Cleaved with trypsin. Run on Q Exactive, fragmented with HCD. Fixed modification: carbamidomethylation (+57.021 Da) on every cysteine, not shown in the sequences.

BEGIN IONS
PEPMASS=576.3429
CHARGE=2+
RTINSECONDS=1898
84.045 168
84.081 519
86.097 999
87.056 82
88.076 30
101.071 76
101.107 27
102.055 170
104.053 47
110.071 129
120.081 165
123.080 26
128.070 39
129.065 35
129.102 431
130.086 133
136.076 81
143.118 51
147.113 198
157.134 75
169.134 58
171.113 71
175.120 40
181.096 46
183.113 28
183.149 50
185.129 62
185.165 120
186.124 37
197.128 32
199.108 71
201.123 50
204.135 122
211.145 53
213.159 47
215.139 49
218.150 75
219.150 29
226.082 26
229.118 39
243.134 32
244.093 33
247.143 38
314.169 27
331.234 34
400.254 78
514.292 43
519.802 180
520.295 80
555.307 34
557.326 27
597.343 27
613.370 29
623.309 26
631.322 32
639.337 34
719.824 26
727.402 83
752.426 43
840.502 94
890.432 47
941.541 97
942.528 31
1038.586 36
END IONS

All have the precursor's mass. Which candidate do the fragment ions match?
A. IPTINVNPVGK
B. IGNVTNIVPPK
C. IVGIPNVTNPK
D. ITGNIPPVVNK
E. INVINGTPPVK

It's A: IPTINVNPVGK.

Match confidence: 99%
Fragment annotation:
84.08: K-NH3 immonium
86.10: L/I immonium
87.06: N immonium
101.11: K immonium
129.10: y1-H2O
130.09: y1-NH3
147.11: y1
183.15: a2
186.12: y2-H2O
204.14: y2
211.15: b2
400.25: y4
514.29: y5
519.80: y10++
613.37: y6
727.40: y7
752.43: b7
840.50: y8
941.54: y9
1038.59: y10